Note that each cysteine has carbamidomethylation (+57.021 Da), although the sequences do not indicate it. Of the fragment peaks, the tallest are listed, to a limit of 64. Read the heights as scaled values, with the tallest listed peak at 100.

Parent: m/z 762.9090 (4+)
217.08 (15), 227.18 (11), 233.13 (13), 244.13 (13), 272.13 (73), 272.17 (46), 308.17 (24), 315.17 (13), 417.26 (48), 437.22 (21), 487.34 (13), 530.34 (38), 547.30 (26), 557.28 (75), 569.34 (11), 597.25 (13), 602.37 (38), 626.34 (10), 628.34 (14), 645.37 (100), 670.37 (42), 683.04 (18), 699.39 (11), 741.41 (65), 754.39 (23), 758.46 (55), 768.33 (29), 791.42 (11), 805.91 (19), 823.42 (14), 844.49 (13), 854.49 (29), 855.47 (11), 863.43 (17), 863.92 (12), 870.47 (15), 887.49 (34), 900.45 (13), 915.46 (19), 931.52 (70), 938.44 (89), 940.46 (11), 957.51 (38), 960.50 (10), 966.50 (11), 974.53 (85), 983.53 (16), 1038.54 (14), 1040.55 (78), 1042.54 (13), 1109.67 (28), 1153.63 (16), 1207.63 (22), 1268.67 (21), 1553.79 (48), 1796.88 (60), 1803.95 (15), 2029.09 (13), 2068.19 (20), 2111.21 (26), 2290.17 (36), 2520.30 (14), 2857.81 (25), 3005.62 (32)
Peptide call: VAHECILDIRPLKEETGISELDIAK[+43.0058]R [0.90]
PTMs: carbamylation on K25 | Molecular formula: C131H222N38O43S | Precursor mass error: -0.2 ppm | Backbone bonds with an ion: 13 of 25 | Neutral mass: 3047.607 Da
Explained peaks: [(645.37, "y5"), (938.44, "b8"), (974.53, "y8"), (758.46, "y6"), (417.26, "y3"), (957.51, "y8-NH3"), (530.34, "y4"), (887.49, "y7"), (2111.21, "y18"), (308.17, "b3"), (1207.63, "b10"), (437.22, "b4"), (1803.95, "b15"), (870.47, "y7-NH3"), (628.34, "y5-NH3"), (823.42, "b7"), (597.25, "b5")]

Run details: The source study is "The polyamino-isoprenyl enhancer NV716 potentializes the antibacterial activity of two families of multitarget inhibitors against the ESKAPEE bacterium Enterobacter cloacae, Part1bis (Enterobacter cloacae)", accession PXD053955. Derived from Enterobacter cloacae. Protease: trypsin. The measurements were made on Q Exactive Plus. Peaks come from MaxQuant's processed lists, in which most multiply charged fragments are given as 1+.